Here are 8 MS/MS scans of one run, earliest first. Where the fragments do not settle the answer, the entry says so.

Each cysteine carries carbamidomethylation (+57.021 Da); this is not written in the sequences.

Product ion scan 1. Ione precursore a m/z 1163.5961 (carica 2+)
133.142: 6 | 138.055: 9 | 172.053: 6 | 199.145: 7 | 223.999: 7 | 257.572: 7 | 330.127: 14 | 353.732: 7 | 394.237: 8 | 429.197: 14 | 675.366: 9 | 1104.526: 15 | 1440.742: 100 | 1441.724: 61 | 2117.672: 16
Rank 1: VVDDISSGIPNAQQQVAELQSK
Conf.: 0.60
Matched peaks:
133.142: 6 [?] | 138.055: 9 [?] | 172.053: 6 [?] | 199.145: 7 [b2] | 223.999: 7 [?] | 257.572: 7 [?] | 330.127: 14 [int(VDD)] | 353.732: 7 [?] | 394.237: 8 [?] | 429.197: 14 [b4] | 675.366: 9 [y6] | 1104.526: 15 [?] | 1440.742: 100 [y13] | 1441.724: 61 [?] | 2117.672: 16 [?]

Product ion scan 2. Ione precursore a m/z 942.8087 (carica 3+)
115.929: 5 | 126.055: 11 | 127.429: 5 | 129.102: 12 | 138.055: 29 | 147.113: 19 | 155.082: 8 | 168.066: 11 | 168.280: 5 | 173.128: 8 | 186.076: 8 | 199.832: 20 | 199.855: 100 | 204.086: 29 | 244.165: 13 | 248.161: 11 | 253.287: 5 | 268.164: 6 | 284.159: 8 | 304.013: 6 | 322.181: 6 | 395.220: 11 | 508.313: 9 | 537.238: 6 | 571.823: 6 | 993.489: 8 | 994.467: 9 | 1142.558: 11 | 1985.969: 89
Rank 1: VTTSGPGLQPEGVMANRPTYFDIFTK
Conf.: 0.60
Matched peaks:
115.929: 5 [?] | 126.055: 11 [?] | 127.429: 5 [?] | 129.102: 12 [y1-H2O] | 138.055: 29 [?] | 147.113: 19 [y1] | 155.082: 8 [?] | 168.066: 11 [?] | 168.280: 5 [?] | 173.128: 8 [a2] | 186.076: 8 [?] | 199.832: 20 [?] | 199.855: 100 [?] | 204.086: 29 [?] | 244.165: 13 [?] | 248.161: 11 [y2] | 253.287: 5 [?] | 268.164: 6 [int(PGL)] | 284.159: 8 [b3-H2O] | 304.013: 6 [?] | 322.181: 6 [?] | 395.220: 11 [?] | 508.313: 9 [y4] | 537.238: 6 [?] | 571.823: 6 [?] | 993.489: 8 [y17²⁺] | 994.467: 9 [?] | 1142.558: 11 [y20²⁺] | 1985.969: 89 [y17]

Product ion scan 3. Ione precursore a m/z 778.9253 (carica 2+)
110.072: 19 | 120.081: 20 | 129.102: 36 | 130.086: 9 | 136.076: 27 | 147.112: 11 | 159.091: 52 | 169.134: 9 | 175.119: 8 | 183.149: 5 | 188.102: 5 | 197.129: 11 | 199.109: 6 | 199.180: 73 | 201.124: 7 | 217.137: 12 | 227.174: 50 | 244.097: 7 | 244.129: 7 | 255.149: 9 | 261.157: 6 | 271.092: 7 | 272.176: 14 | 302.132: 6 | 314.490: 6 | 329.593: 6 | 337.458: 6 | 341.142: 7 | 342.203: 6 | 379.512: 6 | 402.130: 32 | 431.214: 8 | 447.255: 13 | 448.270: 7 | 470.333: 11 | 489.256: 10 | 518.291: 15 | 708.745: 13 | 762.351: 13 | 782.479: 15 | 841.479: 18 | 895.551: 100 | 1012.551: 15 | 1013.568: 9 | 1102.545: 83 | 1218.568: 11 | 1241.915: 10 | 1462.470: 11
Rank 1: LLLDPENMLASVNK
Conf.: 0.90
Mods: none
Formula: C68H117N17O22S
Source protein: Serine/threonine-protein phosphatase 4 regulatory subunit 3 isoform X1 (410056, A0A7M7GVE2)
Location: 443-456
Taxon: Apis mellifera
Matched peaks:
110.072: 19 [?] | 120.081: 20 [?] | 129.102: 36 [y1-H2O] | 130.086: 9 [y1-NH3] | 136.076: 27 [?] | 147.112: 11 [y1] | 159.091: 52 [?] | 169.134: 9 [?] | 175.119: 8 [?] | 183.149: 5 [?] | 188.102: 5 [?] | 197.129: 11 [?] | 199.109: 6 [?] | 199.180: 73 [a2] | 201.124: 7 [?] | 217.137: 12 [?] | 227.174: 50 [b2] | 244.097: 7 [?] | 244.129: 7 [y2-NH3] | 255.149: 9 [?] | 261.157: 6 [y2] | 271.092: 7 [?] | 272.176: 14 [?] | 302.132: 6 [?] | 314.490: 6 [?] | 329.593: 6 [?] | 337.458: 6 [?] | 341.142: 7 [int(PEN)] | 342.203: 6 [int(LLD)] | 379.512: 6 [?] | 402.130: 32 [?] | 431.214: 8 [?] | 447.255: 13 [y4] | 448.270: 7 [?] | 470.333: 11 [?] | 489.256: 10 [?] | 518.291: 15 [y5] | 708.745: 13 [?] | 762.351: 13 [?] | 782.479: 15 [?] | 841.479: 18 [?] | 895.551: 100 [?] | 1012.551: 15 [?] | 1013.568: 9 [?] | 1102.545: 83 [y10] | 1218.568: 11 [?] | 1241.915: 10 [?] | 1462.470: 11 [?]

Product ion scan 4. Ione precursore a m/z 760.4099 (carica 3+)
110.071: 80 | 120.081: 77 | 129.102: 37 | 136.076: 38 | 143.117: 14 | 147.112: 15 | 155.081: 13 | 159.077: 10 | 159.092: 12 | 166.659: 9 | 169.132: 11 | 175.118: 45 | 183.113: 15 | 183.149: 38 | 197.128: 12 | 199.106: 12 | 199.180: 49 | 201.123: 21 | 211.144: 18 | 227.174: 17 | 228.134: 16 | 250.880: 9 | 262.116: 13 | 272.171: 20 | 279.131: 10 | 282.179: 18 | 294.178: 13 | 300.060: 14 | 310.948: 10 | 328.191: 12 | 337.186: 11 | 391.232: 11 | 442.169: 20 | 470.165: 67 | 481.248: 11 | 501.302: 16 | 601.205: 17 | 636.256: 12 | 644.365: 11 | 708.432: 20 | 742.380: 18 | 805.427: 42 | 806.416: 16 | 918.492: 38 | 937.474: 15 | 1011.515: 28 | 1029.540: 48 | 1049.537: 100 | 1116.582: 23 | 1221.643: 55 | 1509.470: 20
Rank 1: LLGEPGEGPSLLSPGIHSFPFK
Conf.: 0.90
Mods: none
Formula: C107H163N25O30
Source protein: Arrestin domain-containing protein 4 (410896, A0A7M7R4P9)
Location: 75-96
Taxon: Apis mellifera
Matched peaks:
110.071: 80 [immonium H] | 120.081: 77 [immonium F] | 129.102: 37 [y1-H2O] | 136.076: 38 [?] | 143.117: 14 [?] | 147.112: 15 [y1] | 155.081: 13 [?] | 159.077: 10 [?] | 159.092: 12 [?] | 166.659: 9 [?] | 169.132: 11 [?] | 175.118: 45 [?] | 183.113: 15 [?] | 183.149: 38 [?] | 197.128: 12 [?] | 199.106: 12 [?] | 199.180: 49 [a2] | 201.123: 21 [?] | 211.144: 18 [?] | 227.174: 17 [b2] | 228.134: 16 [?] | 250.880: 9 [?] | 262.116: 13 [?] | 272.171: 20 [?] | 279.131: 10 [?] | 282.179: 18 [?] | 294.178: 13 [y2] | 300.060: 14 [?] | 310.948: 10 [?] | 328.191: 12 [?] | 337.186: 11 [?] | 391.232: 11 [y3] | 442.169: 20 [?] | 470.165: 67 [?] | 481.248: 11 [?] | 501.302: 16 [?] | 601.205: 17 [?] | 636.256: 12 [?] | 644.365: 11 [?] | 708.432: 20 [?] | 742.380: 18 [?] | 805.427: 42 [?] | 806.416: 16 [?] | 918.492: 38 [?] | 937.474: 15 [b10] | 1011.515: 28 [?] | 1029.540: 48 [y9] | 1049.537: 100 [?] | 1116.582: 23 [y10] | 1221.643: 55 [?] | 1509.470: 20 [?]

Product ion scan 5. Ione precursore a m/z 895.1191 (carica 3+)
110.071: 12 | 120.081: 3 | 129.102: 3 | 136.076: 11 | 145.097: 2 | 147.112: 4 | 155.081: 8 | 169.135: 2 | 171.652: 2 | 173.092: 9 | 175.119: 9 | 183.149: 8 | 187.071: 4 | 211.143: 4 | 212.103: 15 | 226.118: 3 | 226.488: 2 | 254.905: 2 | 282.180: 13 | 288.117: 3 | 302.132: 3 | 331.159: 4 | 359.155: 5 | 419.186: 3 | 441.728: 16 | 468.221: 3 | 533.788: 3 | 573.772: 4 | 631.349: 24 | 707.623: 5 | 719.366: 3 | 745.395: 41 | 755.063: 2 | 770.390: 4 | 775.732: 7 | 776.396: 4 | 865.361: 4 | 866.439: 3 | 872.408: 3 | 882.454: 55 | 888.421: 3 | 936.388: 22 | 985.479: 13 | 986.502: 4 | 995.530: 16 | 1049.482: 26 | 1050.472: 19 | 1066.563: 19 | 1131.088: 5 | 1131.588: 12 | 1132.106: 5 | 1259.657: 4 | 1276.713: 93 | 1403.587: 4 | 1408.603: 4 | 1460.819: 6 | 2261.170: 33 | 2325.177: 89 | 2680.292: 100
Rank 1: ATGEPPLCM[Oxidation]SYAIPIAIHNALNSAR
Conf.: 0.90
Mods: oxidation on M9
Formula: C116H187N33O36S2
Source protein: Indole-3-acetaldehyde oxidase (LOC724933, A0A7M7IGD2)
Location: 1212-1236
Taxon: Apis mellifera
Matched peaks:
110.071: 12 [immonium H] | 120.081: 3 [?] | 129.102: 3 [?] | 136.076: 11 [immonium Y] | 145.097: 2 [a2] | 147.112: 4 [?] | 155.081: 8 [b2-H2O] | 169.135: 2 [?] | 171.652: 2 [?] | 173.092: 9 [b2] | 175.119: 9 [y1] | 183.149: 8 [int(PL-CO)] | 187.071: 4 [int(GE)] | 211.143: 4 [int(PL)] | 212.103: 15 [b3-H2O] | 226.118: 3 [?] | 226.488: 2 [?] | 254.905: 2 [?] | 282.180: 13 [int(AIP)] | 288.117: 3 [int(TGE)] | 302.132: 3 [?] | 331.159: 4 [a4] | 359.155: 5 [b4] | 419.186: 3 [?] | 441.728: 16 [y8²⁺] | 468.221: 3 [?] | 533.788: 3 [y10²⁺] | 573.772: 4 [?] | 631.349: 24 [y6] | 707.623: 5 [?] | 719.366: 3 [?] | 745.395: 41 [y7] | 755.063: 2 [?] | 770.390: 4 [?] | 775.732: 7 [?] | 776.396: 4 [?] | 865.361: 4 [?] | 866.439: 3 [?] | 872.408: 3 [?] | 882.454: 55 [y8] | 888.421: 3 [?] | 936.388: 22 [?] | 985.479: 13 [?] | 986.502: 4 [?] | 995.530: 16 [y9] | 1049.482: 26 [?] | 1050.472: 19 [?] | 1066.563: 19 [y10] | 1131.088: 5 [?] | 1131.588: 12 [?] | 1132.106: 5 [?] | 1259.657: 4 [?] | 1276.713: 93 [y12] | 1403.587: 4 [?] | 1408.603: 4 [?] | 1460.819: 6 [y14] | 2261.170: 33 [y21-CH4SO] | 2325.177: 89 [y21] | 2680.292: 100 [?]

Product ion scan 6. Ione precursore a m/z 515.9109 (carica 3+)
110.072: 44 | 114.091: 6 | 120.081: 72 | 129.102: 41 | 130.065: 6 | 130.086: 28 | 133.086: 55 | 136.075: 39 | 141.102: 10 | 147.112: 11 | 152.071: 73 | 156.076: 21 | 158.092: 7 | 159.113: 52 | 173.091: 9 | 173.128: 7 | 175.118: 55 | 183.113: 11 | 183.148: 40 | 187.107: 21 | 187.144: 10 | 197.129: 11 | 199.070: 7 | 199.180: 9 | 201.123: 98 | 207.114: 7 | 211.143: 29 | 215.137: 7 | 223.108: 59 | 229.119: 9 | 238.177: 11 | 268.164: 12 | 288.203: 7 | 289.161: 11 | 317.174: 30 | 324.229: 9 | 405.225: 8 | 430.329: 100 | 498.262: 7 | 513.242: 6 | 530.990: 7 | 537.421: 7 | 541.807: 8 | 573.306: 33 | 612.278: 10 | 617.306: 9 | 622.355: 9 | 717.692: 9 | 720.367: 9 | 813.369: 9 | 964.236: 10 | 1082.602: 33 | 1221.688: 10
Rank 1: none found

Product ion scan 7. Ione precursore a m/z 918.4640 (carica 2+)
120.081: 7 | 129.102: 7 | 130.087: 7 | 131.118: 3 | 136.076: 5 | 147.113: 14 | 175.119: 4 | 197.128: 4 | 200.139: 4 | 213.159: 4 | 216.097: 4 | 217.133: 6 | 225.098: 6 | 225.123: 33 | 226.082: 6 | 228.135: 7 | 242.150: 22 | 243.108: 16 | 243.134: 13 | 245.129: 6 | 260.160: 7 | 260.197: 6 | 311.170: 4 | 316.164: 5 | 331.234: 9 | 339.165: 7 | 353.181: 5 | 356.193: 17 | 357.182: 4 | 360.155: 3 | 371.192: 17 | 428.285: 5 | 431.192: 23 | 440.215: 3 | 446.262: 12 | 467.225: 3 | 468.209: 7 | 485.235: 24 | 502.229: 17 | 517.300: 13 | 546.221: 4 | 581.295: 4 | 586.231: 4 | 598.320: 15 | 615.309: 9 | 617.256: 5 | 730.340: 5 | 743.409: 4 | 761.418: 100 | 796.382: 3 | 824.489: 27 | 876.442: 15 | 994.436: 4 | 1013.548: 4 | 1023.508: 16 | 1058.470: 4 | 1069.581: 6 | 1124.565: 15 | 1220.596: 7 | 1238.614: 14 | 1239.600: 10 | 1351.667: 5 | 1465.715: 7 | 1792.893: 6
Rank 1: [Acetyl]-SIQNLNTFDPFADAIK
Conf.: 0.99
Mods: acetylation on the N-terminus
Formula: C83H126N20O27
Source protein: Eukaryotic translation initiation factor eIF1 (LOC102654691, A0A7M7GT15)
Location: 2-17
Taxon: Apis mellifera
Matched peaks:
120.081: 7 [immonium F] | 129.102: 7 [y1-H2O] | 130.087: 7 [y1-NH3] | 131.118: 3 [?] | 136.076: 5 [?] | 147.113: 14 [y1] | 175.119: 4 [?] | 197.128: 4 [?] | 200.139: 4 [int(NL-CO)] | 213.159: 4 [?] | 216.097: 4 [int(NT)] | 217.133: 6 [int(PF-CO)] | 225.098: 6 [?] | 225.123: 33 [b2-H2O] | 226.082: 6 [?] | 228.135: 7 [int(NL)] | 242.150: 22 [int(IQ)] | 243.108: 16 [int(QN)] | 243.134: 13 [b2] | 245.129: 6 [int(PF)] | 260.160: 7 [?] | 260.197: 6 [y2] | 311.170: 4 [?] | 316.164: 5 [int(PFA)] | 331.234: 9 [y3] | 339.165: 7 [?] | 353.181: 5 [b3-H2O] | 356.193: 17 [int(IQN)] | 357.182: 4 [?] | 360.155: 3 [int(FDP)] | 371.192: 17 [b3] | 428.285: 5 [?] | 431.192: 23 [int(DPFA)] | 440.215: 3 [?] | 446.262: 12 [y4] | 467.225: 3 [b4-H2O] | 468.209: 7 [b4-NH3] | 485.235: 24 [b4] | 502.229: 17 [int(PFADA)] | 517.300: 13 [y5] | 546.221: 4 [?] | 581.295: 4 [b5-NH3] | 586.231: 4 [?] | 598.320: 15 [b5] | 615.309: 9 [int(PFADAI)] | 617.256: 5 [?] | 730.340: 5 [?] | 743.409: 4 [y7-H2O] | 761.418: 100 [y7] | 796.382: 3 [b7-NH3] | 824.489: 27 [?] | 876.442: 15 [y8] | 994.436: 4 [?] | 1013.548: 4 [?] | 1023.508: 16 [y9] | 1058.470: 4 [b9-NH3] | 1069.581: 6 [?] | 1124.565: 15 [y10] | 1220.596: 7 [y11-H2O] | 1238.614: 14 [y11] | 1239.600: 10 [?] | 1351.667: 5 [?] | 1465.715: 7 [y13] | 1792.893: 6 [?]

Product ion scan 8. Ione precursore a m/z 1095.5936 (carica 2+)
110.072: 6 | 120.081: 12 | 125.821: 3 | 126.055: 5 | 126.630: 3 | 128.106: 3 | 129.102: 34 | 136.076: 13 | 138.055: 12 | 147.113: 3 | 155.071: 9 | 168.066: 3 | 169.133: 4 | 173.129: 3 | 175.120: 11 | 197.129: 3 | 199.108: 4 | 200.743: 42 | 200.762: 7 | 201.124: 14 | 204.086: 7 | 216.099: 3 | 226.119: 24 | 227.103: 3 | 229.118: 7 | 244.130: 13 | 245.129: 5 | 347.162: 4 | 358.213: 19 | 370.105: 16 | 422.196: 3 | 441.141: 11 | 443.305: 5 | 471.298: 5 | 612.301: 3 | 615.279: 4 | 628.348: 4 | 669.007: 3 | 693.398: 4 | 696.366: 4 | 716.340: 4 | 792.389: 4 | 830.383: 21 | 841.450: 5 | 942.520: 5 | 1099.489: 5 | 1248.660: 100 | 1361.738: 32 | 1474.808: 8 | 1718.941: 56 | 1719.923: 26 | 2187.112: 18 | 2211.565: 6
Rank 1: DLDKPFLLPIENVYTISGR
Conf.: 0.90
Mods: none
Formula: C101H160N24O30
Source protein: Elongation factor Tu (408328, A0A7M7R6B3)
Location: 257-275
Taxon: Apis mellifera
Matched peaks:
110.072: 6 [?] | 120.081: 12 [immonium F] | 125.821: 3 [?] | 126.055: 5 [?] | 126.630: 3 [?] | 128.106: 3 [?] | 129.102: 34 [?] | 136.076: 13 [immonium Y] | 138.055: 12 [?] | 147.113: 3 [?] | 155.071: 9 [?] | 168.066: 3 [?] | 169.133: 4 [?] | 173.129: 3 [?] | 175.120: 11 [y1] | 197.129: 3 [?] | 199.108: 4 [?] | 200.743: 42 [?] | 200.762: 7 [?] | 201.124: 14 [a2] | 204.086: 7 [?] | 216.099: 3 [?] | 226.119: 24 [?] | 227.103: 3 [?] | 229.118: 7 [b2] | 244.130: 13 [int(DK)] | 245.129: 5 [int(PF)] | 347.162: 4 [?] | 358.213: 19 [int(PFL)] | 370.105: 16 [?] | 422.196: 3 [?] | 441.141: 11 [?] | 443.305: 5 [?] | 471.298: 5 [int(PFLL)] | 612.301: 3 [?] | 615.279: 4 [?] | 628.348: 4 [?] | 669.007: 3 [?] | 693.398: 4 [?] | 696.366: 4 [y6] | 716.340: 4 [?] | 792.389: 4 [?] | 830.383: 21 [?] | 841.450: 5 [?] | 942.520: 5 [b8] | 1099.489: 5 [?] | 1248.660: 100 [y11] | 1361.738: 32 [y12] | 1474.808: 8 [y13] | 1718.941: 56 [y15] | 1719.923: 26 [?] | 2187.112: 18 [?] | 2211.565: 6 [?]

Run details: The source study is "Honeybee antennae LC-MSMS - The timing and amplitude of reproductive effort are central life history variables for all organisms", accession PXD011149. Sample organism: Apis mellifera. The peptides come from proteins digested with trypsin. Mass spectrometer used: Q Exactive.